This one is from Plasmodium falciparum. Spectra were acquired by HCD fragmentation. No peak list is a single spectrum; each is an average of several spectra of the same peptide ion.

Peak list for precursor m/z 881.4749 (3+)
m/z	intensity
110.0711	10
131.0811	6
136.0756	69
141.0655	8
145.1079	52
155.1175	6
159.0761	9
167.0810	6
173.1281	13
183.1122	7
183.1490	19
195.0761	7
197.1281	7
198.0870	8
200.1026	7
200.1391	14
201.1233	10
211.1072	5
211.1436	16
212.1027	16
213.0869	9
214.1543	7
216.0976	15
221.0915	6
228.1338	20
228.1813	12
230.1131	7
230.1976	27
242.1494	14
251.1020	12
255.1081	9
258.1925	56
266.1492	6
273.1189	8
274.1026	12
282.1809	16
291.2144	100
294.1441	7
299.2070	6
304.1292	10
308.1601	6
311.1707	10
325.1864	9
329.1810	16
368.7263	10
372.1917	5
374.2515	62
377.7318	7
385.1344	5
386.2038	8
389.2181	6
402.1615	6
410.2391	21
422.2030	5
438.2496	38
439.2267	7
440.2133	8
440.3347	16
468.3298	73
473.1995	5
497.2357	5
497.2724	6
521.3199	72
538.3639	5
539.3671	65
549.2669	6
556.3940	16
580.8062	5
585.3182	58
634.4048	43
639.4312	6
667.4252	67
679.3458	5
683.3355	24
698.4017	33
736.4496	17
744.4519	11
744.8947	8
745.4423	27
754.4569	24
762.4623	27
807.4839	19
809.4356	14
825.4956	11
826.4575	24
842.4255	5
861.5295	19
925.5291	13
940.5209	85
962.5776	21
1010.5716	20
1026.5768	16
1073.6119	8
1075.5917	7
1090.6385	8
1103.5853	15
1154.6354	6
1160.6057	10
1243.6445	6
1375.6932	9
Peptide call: (itraq4)-LPLAQSADYGTNLQTVQLFM(ox)K(itraq4)
P(correct): 0.99
Alternative assignments: none
Modified residues: an iTRAQ 4-plex tag on the N-terminus, oxidation on M20 and an iTRAQ 4-plex tag on K21
Elemental formula: C113[13C]6H192N28[15N]2O35S
Intensity explained: 83%
Cleavages seen: 18 of 20
Stretches of unproven order: P2-L3, T11-N12
Identified fragments:
- y1, 291.2144
- y2, 438.2496
- y3, 585.3182
- y4, 698.4017
- y5, 826.4575
- y6, 925.5291
- y7, 1026.5768
- y8, 1154.6354
- b1, 258.1925
- b3, 468.3298
- b4, 539.3671
- b5, 667.4252
- b6, 754.4569
- b7, 825.4956
- b8, 940.5209
- b9, 1103.5853
- b10, 1160.6057
- b12, 1375.6932
- y2-CH4SO, 374.2515
- y3-CH4SO, 521.3199
- y4-CH4SO, 634.4048
- y5-CH4SO, 762.4623
- y5-NH3, 809.4356
- y6-CH4SO, 861.5295
- y7-CH4SO, 962.5776
- y8-CH4SO, 1090.6385
- b6-H2O, 736.4496
- b7-H2O, 807.4839
- b11-H2O, 1243.6445
- a1, 230.1976
- a3, 440.3347
- a5, 639.4312
- a9, 1075.5917
- int. SA-CO, 131.0811
- int. SA-H2O, 141.0655
- int. SA, 159.0761
- int. TV-CO, 173.1281
- int. TV-H2O, 183.1122
- int. PL-CO, 183.1490
- int. QS-H2O, 198.0870
- int. AQ, 200.1026
- int. NL-CO, 200.1391
- int. TV, 201.1233
- int. PL, 211.1436
- int. QT-H2O, 212.1027
- int. LQ-CO, 214.1543
- int. QS, 216.0976
- int. YG, 221.0915
- int. NL, 228.1338
- int. QT, 230.1131
- int. LQ, 242.1494
- int. GTN-H2O, 255.1081
- int. GTN, 273.1189
- int. SAD, 274.1026
- int. PLA, 282.1809
- int. TNL-H2O, 311.1707
- int. TNL, 329.1810
- int. GTNL, 386.2038
- int. QLF, 389.2181
- int. QSAD, 402.1615
- int. PLAQ, 410.2391
- int. PLAQS, 497.2724
- Y immonium, 136.0756
- whole tag, 145.1079